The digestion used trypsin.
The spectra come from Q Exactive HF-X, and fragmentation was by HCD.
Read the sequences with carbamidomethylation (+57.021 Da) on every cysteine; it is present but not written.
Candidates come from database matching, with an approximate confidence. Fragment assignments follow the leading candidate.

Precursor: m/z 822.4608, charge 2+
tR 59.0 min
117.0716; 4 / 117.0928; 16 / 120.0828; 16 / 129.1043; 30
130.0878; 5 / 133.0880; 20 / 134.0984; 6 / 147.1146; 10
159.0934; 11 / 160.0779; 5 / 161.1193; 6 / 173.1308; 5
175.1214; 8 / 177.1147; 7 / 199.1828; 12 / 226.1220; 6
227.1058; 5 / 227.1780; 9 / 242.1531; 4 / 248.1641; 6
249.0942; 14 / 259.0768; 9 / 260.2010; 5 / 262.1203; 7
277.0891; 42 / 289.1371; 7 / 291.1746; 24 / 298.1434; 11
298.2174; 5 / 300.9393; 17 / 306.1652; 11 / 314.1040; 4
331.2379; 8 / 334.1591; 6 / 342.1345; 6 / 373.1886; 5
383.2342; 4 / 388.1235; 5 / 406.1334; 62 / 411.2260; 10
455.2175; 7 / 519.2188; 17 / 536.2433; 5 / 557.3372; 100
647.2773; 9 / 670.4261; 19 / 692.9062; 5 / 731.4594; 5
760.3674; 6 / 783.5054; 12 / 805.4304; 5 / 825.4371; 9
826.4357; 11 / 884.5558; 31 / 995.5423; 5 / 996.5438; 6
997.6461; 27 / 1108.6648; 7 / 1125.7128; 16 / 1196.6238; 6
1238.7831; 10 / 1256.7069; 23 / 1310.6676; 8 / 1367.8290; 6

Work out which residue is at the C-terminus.
Residue: lysine (K).

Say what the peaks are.
147.1146: y1
260.2010: y2
331.2379: y3
557.3372: y5
670.4261: y6
783.5054: y7
884.5558: y8
997.6461: y9
1125.7128: y10
1238.7831: y11
1367.8290: y12
277.0891: b2
406.1334: b3
519.2188: b4
647.2773: b5
760.3674: b6
129.1043: y1-H2O
130.0878: y1-NH3
1108.6648: y10-NH3
259.0768: b2-H2O
342.1345: b3-CH4SO
388.1235: b3-H2O
455.2175: b4-CH4SO
249.0942: a2
199.1828: internal LI-CO
227.1058: internal PE
227.1780: internal LI
242.1531: internal LQ
298.1434: internal PEA
411.2260: internal IPEA

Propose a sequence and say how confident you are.
M[Oxidation]EELQLTLIPEAIK, very high